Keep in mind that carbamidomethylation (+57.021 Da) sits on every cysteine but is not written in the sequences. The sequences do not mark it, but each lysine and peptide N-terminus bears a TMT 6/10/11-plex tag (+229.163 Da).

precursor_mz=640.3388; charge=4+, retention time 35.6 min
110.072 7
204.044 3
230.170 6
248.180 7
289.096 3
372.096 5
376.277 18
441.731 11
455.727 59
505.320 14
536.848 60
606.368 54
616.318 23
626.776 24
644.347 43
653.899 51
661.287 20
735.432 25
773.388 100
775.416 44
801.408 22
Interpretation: VGEEEHVY[+79.9663]SFPNKQK
Reliability: confident, 99%
Precursor error: +2.9 ppm; Backbone bonds with an ion: 7 of 14; Source protein: Paxillin (PXN, P49023); Position in protein: 111-125; Stretches of unproven order: V1-E4, S9-F10, P11-Q14
Assignments:
  110.07 Imm-H
  230.17 intact tag
  376.28 y1
  455.73 b6++
  536.85 y5++
  626.78 b8++
  644.35 b4
  653.90 y7++
  661.29 b9-H2O++
  773.39 b5
  775.42 y8++

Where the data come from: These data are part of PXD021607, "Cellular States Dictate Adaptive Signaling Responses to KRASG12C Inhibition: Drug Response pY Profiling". The sample was prepared from Homo sapiens. Sample details: material: KRAS G12C lung cancer cell lines; genotype: KRAS G12C; extract: phosphotyrosine peptide enrichment (anti-pY-1000 and IMAC). The proteins underwent trypsin digestion. Measured on Q Exactive.